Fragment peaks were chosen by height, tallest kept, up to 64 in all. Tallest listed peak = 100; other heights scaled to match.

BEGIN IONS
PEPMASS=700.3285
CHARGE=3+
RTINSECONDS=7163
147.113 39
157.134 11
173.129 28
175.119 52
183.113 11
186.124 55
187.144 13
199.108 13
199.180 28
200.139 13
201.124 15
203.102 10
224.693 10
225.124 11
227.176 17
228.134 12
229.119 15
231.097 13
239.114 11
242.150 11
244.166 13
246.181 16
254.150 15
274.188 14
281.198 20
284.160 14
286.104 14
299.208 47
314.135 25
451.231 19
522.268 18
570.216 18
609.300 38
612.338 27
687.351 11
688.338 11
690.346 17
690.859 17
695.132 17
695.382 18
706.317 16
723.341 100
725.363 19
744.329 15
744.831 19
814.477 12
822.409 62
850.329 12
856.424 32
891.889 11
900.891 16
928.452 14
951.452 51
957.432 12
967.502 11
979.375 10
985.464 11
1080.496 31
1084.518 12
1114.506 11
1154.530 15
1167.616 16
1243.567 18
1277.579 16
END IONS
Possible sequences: {"GKIPTDPM[Oxidation]YEEVNSAFER": 0.99}
PTMs: oxidation on M8
Molecular formula: C91H139N23O32S
Calculated monoisotopic mass: 2097.9677 Da
Precursor mass error: -1.9 ppm
Intensity explained: 56%
Interpreted peaks:
- y1, 175.119
- y3, 451.231
- y4, 522.268
- y5, 609.300
- y6, 723.341
- y7, 822.409
- y8, 951.452
- y9, 1080.496
- y10, 1243.567
- y12++, 744.329
- y15++, 900.891
- y16++, 957.432
- b2, 186.124
- b3, 299.208
- b6, 612.338
- b8, 856.424
- b11, 1277.579
- y6-NH3, 706.317
- y15-H2O++, 891.889
- b3-H2O, 281.198
- internal PT, 199.108
- internal EV-CO, 201.124
- internal EV, 229.119
- internal PTD, 314.135
- y12++ iso1, 744.831

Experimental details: Sample species: Drosophila melanogaster. Conditions of this sample: strain: S2R+; material: cells; genotype: control knockdown (lacZ dsRNA). Proteins were cut into peptides with trypsin. Spectra from Q Exactive Plus, fragmentation method HCD.